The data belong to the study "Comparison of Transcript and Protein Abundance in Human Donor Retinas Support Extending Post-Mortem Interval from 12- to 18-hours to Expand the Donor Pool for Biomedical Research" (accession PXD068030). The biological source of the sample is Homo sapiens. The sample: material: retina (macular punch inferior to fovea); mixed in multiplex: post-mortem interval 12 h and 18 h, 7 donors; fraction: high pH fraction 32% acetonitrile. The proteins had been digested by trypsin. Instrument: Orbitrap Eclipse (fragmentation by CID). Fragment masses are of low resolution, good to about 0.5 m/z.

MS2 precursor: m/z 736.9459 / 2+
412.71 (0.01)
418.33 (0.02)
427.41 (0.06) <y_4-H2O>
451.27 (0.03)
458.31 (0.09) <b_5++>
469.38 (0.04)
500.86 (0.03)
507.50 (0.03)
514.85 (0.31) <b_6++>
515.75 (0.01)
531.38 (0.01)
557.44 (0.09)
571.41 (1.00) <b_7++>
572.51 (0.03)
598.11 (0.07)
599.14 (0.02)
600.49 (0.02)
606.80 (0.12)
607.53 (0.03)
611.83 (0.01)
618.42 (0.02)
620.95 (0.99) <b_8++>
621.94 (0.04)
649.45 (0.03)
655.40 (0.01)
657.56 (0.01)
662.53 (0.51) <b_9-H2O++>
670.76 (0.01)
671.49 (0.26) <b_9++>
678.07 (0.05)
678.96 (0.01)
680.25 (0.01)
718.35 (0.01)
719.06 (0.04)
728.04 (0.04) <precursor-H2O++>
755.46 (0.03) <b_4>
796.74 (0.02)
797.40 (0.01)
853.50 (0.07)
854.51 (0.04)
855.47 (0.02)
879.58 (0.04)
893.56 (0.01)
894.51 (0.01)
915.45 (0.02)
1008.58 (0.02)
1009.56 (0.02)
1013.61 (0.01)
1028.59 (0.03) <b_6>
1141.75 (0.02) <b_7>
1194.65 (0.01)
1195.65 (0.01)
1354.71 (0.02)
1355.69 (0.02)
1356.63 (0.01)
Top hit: (tmtpro)-LLSHC(cam)LLVTL
Confidence: 0.99
PTMs: a TMTpro tag on the N-terminus and carbamidomethylation on C5 | Precursor error: +1.0 ppm | Backbone bonds with an ion: 6 of 9 | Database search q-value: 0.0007 | Precursor neutral mass: 1471.877 Da | Residues whose order the peaks leave open: L1-H4